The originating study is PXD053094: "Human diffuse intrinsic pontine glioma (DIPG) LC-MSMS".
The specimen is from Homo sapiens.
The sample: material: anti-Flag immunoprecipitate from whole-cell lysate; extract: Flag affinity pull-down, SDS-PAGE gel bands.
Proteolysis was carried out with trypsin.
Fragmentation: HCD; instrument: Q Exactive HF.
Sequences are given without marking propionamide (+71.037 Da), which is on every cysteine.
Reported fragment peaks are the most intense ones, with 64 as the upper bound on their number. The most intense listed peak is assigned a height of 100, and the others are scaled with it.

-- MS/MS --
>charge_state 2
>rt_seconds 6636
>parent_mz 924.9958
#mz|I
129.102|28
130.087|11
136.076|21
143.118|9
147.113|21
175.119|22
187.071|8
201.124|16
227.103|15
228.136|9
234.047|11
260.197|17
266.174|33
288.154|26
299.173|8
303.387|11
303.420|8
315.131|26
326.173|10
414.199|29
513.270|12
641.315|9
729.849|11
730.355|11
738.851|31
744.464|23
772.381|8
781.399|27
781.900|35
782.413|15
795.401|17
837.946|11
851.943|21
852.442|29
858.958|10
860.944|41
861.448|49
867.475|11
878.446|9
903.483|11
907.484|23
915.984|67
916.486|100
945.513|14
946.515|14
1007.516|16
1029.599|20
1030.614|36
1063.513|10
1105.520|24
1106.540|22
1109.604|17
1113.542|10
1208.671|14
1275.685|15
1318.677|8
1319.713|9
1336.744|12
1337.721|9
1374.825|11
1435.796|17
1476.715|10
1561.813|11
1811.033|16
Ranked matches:
1) DAQVVQVVLDGLSNILK, carrying a potassium ion in place of a proton (+37.956 Da) at an undetermined site, probability 0.90
Source protein: Importin subunit alpha-3 (KPNA4, O00629)
Residues: 424-440
Species: Homo sapiens
Observed mass: 1847.977 Da
Fragment ions: 129.102 = y(1)-H2O | 130.087 = y(1)-NH3 | 147.113 = y(1) | 187.071 = b(2) | 260.197 = y(2) | 299.173 = int(AQV) | 315.131 = b(3) | 414.199 = b(4) | 513.270 = b(5) | 641.315 = b(6) | 744.464 = y(7) | 858.958 = y(16)-NH3²⁺ | 867.475 = y(16)²⁺ | 915.984 = precursor-H2O²⁺ | 916.486 = precursor-NH3²⁺ | 1105.520 = b(10) | 1109.604 = y(10) | 1208.671 = y(11) | 1319.713 = y(12)-NH3 | 1336.744 = y(12) | 1435.796 = y(13) | 1476.715 = b(14)